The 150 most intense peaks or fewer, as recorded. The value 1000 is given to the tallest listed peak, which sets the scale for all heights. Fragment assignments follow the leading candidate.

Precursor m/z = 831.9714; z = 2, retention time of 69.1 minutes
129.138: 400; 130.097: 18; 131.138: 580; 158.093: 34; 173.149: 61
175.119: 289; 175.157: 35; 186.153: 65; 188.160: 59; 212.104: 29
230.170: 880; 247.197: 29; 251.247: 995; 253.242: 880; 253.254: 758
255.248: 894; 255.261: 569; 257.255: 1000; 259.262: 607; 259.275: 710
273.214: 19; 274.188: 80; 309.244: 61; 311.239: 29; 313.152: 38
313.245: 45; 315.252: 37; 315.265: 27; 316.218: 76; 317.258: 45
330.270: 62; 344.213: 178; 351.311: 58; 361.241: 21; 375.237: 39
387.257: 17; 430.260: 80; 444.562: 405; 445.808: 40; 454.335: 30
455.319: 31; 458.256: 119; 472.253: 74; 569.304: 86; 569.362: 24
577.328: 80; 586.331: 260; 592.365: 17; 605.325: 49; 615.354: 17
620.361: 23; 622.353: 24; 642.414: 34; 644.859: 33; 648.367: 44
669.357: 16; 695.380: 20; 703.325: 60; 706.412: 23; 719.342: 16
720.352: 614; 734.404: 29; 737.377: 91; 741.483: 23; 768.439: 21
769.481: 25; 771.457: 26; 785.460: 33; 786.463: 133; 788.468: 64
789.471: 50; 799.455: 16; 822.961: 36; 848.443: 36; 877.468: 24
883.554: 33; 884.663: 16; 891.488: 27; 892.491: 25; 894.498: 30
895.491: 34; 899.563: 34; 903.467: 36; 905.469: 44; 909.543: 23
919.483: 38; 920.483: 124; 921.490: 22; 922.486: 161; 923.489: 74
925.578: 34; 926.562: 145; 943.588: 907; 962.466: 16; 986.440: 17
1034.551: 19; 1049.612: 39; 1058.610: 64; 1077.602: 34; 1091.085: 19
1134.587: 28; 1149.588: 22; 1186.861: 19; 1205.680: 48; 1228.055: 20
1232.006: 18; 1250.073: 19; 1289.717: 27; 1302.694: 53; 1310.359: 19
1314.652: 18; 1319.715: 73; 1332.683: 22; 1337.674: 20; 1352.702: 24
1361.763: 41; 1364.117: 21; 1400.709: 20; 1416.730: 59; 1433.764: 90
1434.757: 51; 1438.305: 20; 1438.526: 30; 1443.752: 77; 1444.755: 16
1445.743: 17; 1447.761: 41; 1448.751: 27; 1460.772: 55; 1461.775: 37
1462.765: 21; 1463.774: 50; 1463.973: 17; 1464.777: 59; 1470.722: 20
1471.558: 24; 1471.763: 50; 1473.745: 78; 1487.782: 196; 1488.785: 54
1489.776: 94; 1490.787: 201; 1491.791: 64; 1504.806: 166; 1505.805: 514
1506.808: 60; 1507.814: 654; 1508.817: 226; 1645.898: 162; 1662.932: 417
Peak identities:
ion	m/z
y(1) +R	175.119
y(2) +V	274.188
y(3) +T	375.237
y(5) +PN	586.331
y(6) +K(tmt)	943.588
y(7) +D	1058.610
y(8) +F	1205.680
y(9) +N	1319.715
b(1) +(tmt)-N	344.213
b(2) +N	458.256
b(3) +F	605.325
b(4) +D	720.352
b(5) +K(tmt)	1077.602
b(7)(2+) +PN	644.859
b(8)(2+) +T	695.380
y(1)-NH3	158.093
y(4)-NH3	472.253
y(5)-NH3	569.304
y(6)-H2O	925.578
y(6)-NH3	926.562
y(9)-NH3	1302.694
b(4)-NH3	703.325
a(1)	316.218
a(2)	430.260
a(3)	577.328
a(5)	1049.612
parent-H2O(2+)	822.961
parent	1662.932
int PNT	313.152
int K(tmt)PN	569.362
int FDK(tmt)	620.361
int NFDK(tmt)	734.404
cleaved tag	230.170
reporter	129.138
reporter	131.138
Sequence: (tmt)-NNFDK(tmt)PNTVR, probability 0.99
Formula: C67[13C]8H121N19[15N]2O21
Share of listed intensity explained: 32%
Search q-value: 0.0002
Precursor neutral mass: 1661.928 Da

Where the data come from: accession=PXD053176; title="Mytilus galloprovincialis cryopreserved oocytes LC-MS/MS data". Sample species: Mytilus galloprovincialis. Sample conditions: material: oocytes; multiplexed conditions: seawater control, DMSO 1.5 M, ethylene glycol 1.5 M, each cryoprotectant with flash freezing or monitored slow freezing; fraction: 5. Proteolysis was carried out with trypsin. The spectra were recorded on LTQ Orbitrap Elite.